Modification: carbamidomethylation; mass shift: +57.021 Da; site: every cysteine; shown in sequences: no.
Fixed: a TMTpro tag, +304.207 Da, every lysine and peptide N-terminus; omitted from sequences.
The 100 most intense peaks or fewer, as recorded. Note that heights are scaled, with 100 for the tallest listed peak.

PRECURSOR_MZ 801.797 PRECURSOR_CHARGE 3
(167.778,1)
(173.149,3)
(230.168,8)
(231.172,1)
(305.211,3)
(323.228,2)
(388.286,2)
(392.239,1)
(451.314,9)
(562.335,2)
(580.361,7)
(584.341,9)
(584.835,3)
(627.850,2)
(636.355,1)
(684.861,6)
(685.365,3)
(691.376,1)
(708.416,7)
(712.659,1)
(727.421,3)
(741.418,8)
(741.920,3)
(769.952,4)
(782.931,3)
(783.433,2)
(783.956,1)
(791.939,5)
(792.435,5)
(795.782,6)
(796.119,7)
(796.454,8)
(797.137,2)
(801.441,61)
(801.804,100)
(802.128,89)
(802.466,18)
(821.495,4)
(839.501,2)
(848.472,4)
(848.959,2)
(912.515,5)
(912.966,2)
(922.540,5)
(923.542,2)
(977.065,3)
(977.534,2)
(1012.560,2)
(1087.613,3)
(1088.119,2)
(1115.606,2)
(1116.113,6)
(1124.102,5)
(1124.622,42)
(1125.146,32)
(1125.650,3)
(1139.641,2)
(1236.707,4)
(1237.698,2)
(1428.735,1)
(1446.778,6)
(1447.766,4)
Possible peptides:
* SVKEDSNLTLQEK, almost certain
Mods: only the fixed ones
Elemental formula: C86[13C]21H182N20[15N]6O34
Calculated monoisotopic mass: 2402.3838 Da
Bond coverage: 8 of 12
Source protein: Ras GTPase-activating-like protein IQGAP1 (IQGAP1, P46940)
Protein's organism: Homo sapiens
Residues whose order the peaks leave open: V2-D5, N7-L8
Explained peaks:
| m/z | ion |
|---|---|
| 584.341 | b5²⁺ |
| 451.314 | y1 |
| 741.418 | b8²⁺ |
| 796.454 | prec-H2O³⁺ M+2 |
| 708.416 | y3 |
| 580.361 | y2 |
| 796.119 | prec-H2O³⁺ M+1 |
| 795.782 | prec-H2O³⁺ |
| 922.540 | y5 |
| 912.515 | b11²⁺ |
| 791.939 | b9²⁺ |
| 792.435 | b9²⁺ M+1 |
| 821.495 | y4 |
| 1236.707 | y8 |
| 848.472 | b10²⁺ |
| 741.920 | b8²⁺ M+1 |
| 305.211 | intact tag |
| 782.931 | b9-H2O²⁺ |
| 783.433 | b9-H2O²⁺ M+1 |
| 627.850 | b6²⁺ |
| 562.335 | y2-H2O |
| 923.542 | y5 M+1 |
| 392.239 | b1 |
| 691.376 | y3-NH3 |

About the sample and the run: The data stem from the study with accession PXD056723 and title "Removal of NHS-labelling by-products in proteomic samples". Species listed for the study: Homo sapiens and Bos taurus. The sample: strain: Expi293; material: cell line tryptic peptides; treatment: Tris quench. The protease used was trypsin. Mass spectrometer: Orbitrap Ascend. Fragmentation method: HCD.